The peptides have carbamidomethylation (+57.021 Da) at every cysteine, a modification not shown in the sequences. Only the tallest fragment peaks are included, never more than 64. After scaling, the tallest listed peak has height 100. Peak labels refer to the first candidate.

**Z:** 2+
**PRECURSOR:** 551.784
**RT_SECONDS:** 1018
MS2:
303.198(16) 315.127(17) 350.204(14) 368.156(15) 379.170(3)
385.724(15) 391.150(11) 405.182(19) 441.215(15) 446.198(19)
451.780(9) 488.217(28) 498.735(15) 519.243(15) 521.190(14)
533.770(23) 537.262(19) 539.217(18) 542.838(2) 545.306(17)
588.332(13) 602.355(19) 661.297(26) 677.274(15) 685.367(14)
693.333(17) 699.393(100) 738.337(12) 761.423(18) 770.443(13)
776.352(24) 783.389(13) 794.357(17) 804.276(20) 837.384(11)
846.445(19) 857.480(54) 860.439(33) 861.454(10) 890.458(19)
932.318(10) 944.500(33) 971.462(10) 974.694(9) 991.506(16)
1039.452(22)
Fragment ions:
mz,ion
303.198,y3 +VGK
602.355,y6 +AEV
699.393,y7 +P
350.204,y7^2+
770.443,y8 +A
385.724,y8^2+
857.480,y9 +S
944.500,y10 +S
315.127,b4-H2O
Rank 1: SASSAPAEVVGK, probability 99%
PTMs: none | Formula: C46H79N13O18 | Calculated monoisotopic mass: 1101.5666 Da | Explained intensity: 32% | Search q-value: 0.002 | Neutral mass: 1101.553 Da | Order taken from the database: S1-A2, A7-V9, V10-K12

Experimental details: Peptides were generated by digestion with trypsin. Source instrument: timsTOF Pro.